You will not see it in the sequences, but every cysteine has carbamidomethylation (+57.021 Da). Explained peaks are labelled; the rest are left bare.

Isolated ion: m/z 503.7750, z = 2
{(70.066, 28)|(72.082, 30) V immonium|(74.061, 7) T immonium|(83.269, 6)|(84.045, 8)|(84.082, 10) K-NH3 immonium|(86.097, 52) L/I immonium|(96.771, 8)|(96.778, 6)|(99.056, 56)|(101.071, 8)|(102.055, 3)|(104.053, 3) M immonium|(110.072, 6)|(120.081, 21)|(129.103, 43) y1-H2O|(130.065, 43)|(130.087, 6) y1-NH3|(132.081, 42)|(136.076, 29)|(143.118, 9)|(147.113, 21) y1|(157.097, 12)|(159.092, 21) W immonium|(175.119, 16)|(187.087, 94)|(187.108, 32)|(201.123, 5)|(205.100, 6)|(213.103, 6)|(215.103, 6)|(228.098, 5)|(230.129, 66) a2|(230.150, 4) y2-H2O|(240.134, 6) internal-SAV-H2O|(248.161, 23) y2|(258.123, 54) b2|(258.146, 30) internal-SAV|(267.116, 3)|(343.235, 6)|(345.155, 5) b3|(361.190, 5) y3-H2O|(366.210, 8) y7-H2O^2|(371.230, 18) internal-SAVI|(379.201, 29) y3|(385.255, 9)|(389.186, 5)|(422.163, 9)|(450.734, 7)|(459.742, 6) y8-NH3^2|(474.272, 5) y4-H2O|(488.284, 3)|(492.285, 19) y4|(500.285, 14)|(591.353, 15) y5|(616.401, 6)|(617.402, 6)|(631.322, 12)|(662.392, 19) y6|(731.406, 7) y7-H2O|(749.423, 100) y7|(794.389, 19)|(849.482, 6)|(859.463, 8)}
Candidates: {"AWSAVIMTK": "99%"}
Modifications: none
Calculated monoisotopic mass: 1005.5317 Da
Precursor mass error: +3.7 ppm
Intensity explained: 52%
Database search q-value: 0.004
Measured neutral mass: 1005.535 Da
Specificity: one end was not made by the enzyme
Order not fixed by the main ion series: A1-W2

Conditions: Enzymatic digestion was performed using trypsin. Spectra were acquired by HCD fragmentation; the instrument was Q Exactive.